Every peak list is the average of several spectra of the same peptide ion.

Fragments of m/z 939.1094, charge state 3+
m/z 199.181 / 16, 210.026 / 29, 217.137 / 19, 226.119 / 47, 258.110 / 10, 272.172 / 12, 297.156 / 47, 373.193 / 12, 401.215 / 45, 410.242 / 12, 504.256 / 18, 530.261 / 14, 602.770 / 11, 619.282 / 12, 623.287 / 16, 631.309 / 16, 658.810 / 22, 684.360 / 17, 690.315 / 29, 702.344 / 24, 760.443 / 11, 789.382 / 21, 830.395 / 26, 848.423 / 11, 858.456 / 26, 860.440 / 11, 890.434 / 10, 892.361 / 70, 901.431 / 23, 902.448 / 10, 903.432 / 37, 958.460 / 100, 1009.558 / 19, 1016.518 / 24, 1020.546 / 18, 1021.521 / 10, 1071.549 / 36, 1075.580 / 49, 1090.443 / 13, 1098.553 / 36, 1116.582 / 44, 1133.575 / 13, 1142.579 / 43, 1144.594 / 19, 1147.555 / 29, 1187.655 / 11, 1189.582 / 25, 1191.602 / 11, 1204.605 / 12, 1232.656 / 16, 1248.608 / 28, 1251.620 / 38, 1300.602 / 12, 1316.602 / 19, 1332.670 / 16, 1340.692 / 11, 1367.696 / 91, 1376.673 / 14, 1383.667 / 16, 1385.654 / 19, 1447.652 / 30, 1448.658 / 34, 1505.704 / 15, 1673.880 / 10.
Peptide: LLGSFN(+0.98)HGSM(+15.99)ANAMPQALGAQATEPER (confidence 35%) / LLGSFNHGSM(+15.99)AN(+0.98)AMPQALGAQATEPER (confidence 35%) / LLGSFNHGSMAN(+0.98)AM(+15.99)PQALGAQATEPER (confidence 20%)
Same sequence; the site is what is uncertain.
Protein match: Pyruvate dehydrogenase [ubiquinone] (poxB, P07003)
Species: Escherichia coli
Labelled peaks for the first candidate: 958.460 is y9; 1367.696 is y13; 297.156 is PQA internal; 401.215 is y3; 1142.579 is y11; 1071.549 is y10; 1448.658 is b14; 830.395 is y7; 702.344 is y6; 901.431 is y8; 684.360 is y13^2; 631.309 is y5; 199.181 is a2; 530.261 is y4; 410.242 is PQAL internal; 902.448 is y8 M+1

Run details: Sample species: Escherichia coli. Dissociation method: HCD.